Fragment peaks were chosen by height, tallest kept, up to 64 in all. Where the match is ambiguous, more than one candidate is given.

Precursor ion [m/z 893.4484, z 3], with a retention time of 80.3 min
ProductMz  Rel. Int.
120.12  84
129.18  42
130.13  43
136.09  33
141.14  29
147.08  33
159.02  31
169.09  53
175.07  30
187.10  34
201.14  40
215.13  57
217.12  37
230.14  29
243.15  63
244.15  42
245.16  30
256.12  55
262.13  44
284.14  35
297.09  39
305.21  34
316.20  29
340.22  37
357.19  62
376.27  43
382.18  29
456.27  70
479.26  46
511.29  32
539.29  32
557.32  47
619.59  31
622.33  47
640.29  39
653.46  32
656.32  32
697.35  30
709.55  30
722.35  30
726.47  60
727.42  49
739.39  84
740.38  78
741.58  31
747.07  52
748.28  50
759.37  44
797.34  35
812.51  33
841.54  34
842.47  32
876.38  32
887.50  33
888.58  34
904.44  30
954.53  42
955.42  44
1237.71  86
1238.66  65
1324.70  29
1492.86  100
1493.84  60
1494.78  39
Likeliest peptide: [Carbamidomethyl]-NANVTTVFNPAPASPWLDIQFYR, 75%
Measured neutral mass: 2677.323 Da
Peak assignments: y1 +R = 175.07; y5 = 726.47; y6 +D = 841.54; y7 +L = 954.53; y9 +PW = 1237.71; y10 +S = 1324.70; y12 +PA = 1492.86; y12^2+ = 747.07; b2 +[Carbamidomethyl]-NA = 243.15; b3 +N = 357.19; b4 +V = 456.27; b5 +T = 557.32; b8 +TVF = 904.44; b5-18 = 539.29; b7-18 = 739.39; a2 = 215.13; imm(F) = 120.12; imm(Y) = 136.09; imm(W) = 159.02; y9 iso1 = 1238.66; y12 iso1 = 1493.84

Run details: Taxonomy: Exaiptasia diaphana. Recorded for this sample: material: host tissue fraction (symbionts removed). Proteins were digested with trypsin. Mass spectrometer Orbitrap Fusion Lumos, fragmentation HCD. MS2 resolution: low (0.5 m/z tolerance).